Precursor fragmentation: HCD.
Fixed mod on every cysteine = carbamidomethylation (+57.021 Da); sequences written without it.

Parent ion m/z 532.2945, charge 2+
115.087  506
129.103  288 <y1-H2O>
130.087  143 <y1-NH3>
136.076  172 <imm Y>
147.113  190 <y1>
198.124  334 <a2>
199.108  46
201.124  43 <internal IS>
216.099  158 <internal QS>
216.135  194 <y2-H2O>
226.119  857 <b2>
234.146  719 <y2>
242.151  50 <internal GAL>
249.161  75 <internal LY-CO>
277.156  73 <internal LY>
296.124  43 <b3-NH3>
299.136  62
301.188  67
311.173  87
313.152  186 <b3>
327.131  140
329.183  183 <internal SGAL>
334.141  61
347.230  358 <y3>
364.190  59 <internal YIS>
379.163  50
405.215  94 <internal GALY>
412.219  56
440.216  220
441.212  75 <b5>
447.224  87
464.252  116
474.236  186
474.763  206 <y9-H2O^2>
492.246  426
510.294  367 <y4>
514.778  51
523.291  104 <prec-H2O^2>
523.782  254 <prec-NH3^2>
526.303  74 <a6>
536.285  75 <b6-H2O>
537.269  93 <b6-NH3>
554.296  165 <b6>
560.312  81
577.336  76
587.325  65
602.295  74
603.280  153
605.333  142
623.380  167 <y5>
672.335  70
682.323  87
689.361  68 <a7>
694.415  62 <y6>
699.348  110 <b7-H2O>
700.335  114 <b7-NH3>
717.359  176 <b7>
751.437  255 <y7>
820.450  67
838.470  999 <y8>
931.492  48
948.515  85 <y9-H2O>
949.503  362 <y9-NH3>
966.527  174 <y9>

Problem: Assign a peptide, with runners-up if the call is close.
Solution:
#1 PQSGALYISK 99%

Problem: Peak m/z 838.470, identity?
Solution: The ion observed at m/z 838.470 is y8. It represents the last 8 residues (SGALYISK), charge 1+.

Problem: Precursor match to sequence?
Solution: Theory gives m/z 532.2928; the error is then +3.3 ppm.

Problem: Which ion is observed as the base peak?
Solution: The ion y8 gives the peak at m/z 838.470; it corresponds to the last 8 residues (SGALYISK), charge 1+.